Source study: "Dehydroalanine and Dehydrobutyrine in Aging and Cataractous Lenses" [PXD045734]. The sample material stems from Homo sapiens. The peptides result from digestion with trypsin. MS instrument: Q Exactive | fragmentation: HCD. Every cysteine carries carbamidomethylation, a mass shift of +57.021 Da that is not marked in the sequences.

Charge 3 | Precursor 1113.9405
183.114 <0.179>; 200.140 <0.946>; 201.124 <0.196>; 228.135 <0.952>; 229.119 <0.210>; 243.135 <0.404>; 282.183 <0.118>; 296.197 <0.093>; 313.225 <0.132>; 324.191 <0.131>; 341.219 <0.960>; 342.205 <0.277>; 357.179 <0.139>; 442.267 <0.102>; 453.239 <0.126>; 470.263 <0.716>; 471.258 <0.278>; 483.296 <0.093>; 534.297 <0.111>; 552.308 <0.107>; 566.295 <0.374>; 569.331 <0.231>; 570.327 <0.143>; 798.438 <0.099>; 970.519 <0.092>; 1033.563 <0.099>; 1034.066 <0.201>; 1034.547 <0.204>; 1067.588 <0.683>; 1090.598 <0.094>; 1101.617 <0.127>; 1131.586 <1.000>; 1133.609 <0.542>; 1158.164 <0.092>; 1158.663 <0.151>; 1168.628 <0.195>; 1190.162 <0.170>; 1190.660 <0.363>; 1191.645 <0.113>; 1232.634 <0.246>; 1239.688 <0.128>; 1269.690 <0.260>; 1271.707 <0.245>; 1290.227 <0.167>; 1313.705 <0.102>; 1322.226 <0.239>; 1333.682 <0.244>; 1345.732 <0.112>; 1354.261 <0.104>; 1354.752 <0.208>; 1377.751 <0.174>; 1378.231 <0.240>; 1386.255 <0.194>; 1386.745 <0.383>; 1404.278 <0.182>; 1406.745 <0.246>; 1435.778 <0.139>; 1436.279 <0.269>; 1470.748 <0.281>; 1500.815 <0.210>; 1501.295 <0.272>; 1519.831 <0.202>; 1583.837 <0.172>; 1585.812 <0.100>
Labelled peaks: y11 1131.586, y11²⁺ 566.295, y12 +T 1232.634, y13 +T 1333.682, y14 +H 1470.748, y15 +I 1583.837, y19²⁺ 1033.563, y21²⁺ +SI 1133.609, y22²⁺ +I 1190.162, y23²⁺ +Y 1271.707, y24²⁺ +T 1322.226, y25²⁺ +Q 1386.255, y26²⁺ +V 1435.778, b2 +NL 228.135, b3 +L 341.219, b4 +E 470.263, b5 +V 569.331, b7 +QT 798.438, y11-CH4SO 1067.588, y11-CH4SO²⁺ 534.297, y13-CH4SO 1269.690, y14-CH4SO 1406.745, y15-CH4SO 1519.831, y21-CH4SO²⁺ 1101.617, y22-CH4SO²⁺ 1158.164, y23-CH4SO²⁺ 1239.688, y24-CH4SO²⁺ 1290.227, y24-NH3²⁺ 1313.705, b3-NH3 324.191, b4-NH3 453.239, b5-NH3 552.308, b28-H2O²⁺ 1500.815, a2 200.140, a3 313.225, a4 442.267, int. IS-H2O 183.114, int. IS 201.124, int. EV 229.119, int. LE 243.135, int. LEV 342.205, int. EVQ 357.179, int. ILQQ 483.296, y19²⁺ isotope 1034.066, y22-CH4SO²⁺ isotope 1158.663, y22²⁺ isotope 1190.660, y25²⁺ isotope 1386.745, y26²⁺ isotope 1436.279
Assignment: NLLEVQTYISILQQIIHTTPPASIVTSGM(+15.99)R, probability 0.98
Formula: C148H247N39O46S | Mass error: +2.7 ppm | Matched intensity: 83% | Precursor neutral mass: 3338.800 Da